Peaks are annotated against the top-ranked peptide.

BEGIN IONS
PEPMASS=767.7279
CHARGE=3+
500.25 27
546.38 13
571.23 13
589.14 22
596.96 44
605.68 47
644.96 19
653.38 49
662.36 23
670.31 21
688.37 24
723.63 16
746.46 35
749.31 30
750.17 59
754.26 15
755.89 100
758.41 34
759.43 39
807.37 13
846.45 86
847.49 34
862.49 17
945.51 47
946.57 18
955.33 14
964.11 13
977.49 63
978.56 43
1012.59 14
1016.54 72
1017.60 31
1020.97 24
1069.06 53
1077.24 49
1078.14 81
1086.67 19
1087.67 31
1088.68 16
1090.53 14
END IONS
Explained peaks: 746.46: y8, 605.68: y12 2+, 807.37: y16 2+, 977.49: y20 2+, 1086.67: y22 2+, 688.37: b7, 546.38: b11 2+, 653.38: b13 2+, 1020.97: b20 2+, 1078.14: b22 2+, 670.31: b7-H2O or y13 2+
Proposed peptide: EM(ox)AATPAGFAQLTHLLMGLAGGK (prob. 0.60); or another sequence or form (prob. 0.40)
Measured neutral mass: 2300.162 Da

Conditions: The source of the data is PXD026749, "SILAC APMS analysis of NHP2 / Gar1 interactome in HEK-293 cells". Organism of origin: Homo sapiens. Digestion was done with trypsin. Acquisition was done on LTQ Orbitrap Elite. Low-resolution MS/MS; allow 0.5 m/z on fragment masses.